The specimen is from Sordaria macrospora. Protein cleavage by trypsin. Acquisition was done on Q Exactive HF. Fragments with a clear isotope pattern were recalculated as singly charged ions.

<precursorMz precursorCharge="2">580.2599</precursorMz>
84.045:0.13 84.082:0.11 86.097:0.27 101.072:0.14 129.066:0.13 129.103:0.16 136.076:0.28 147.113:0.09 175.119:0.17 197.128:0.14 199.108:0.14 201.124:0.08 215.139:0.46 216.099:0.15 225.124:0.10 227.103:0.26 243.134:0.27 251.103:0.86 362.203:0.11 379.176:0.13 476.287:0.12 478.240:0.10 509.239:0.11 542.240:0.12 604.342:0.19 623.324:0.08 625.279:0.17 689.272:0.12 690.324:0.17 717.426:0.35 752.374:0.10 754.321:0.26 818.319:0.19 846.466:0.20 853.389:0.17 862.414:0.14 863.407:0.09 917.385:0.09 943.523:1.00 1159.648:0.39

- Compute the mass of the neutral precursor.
  The calculation (m/z − 1.00728) × 2 returns 1158.505 Da.

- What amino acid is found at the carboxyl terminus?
  Arginine, R.

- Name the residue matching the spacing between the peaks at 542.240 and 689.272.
  They sit 147.032 apart, and that matches methionine (M) with oxidation (residue mass 147.035).

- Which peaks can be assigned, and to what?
  175.12 is y1 +R, 379.18 is y3 +GM(ox), 542.24 is y4 +Y, 689.27 is y5 +M(ox), 818.32 is y6 +E, 917.39 is y7 +V, 243.13 is b2 +EL, 478.24 is y4-64, 625.28 is y5-64, 754.32 is y6-64, 853.39 is y7-64, 225.12 is b2-18, 215.14 is a2, 84.05 is imm(E-18), 86.10 is imm(L/I), 136.08 is imm(Y)

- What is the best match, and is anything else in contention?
  1. ELVEM(ox)YGM(ox)R (almost certain, 99%)

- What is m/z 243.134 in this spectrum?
  The m/z 243.134 peak is b2, meaning the first 2 residues (EL), charge 1+.

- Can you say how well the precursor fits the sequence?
  The calculated value is m/z 580.2597, and the resulting error is +0.3 ppm.

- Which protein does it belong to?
  Phospholipid/glycerol acyltransferase domain-containing protein (SMACR_07913, A0A8S8ZN72), residues 349 to 357.

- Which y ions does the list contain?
  y1, y3, y4, y5, y6 and y7.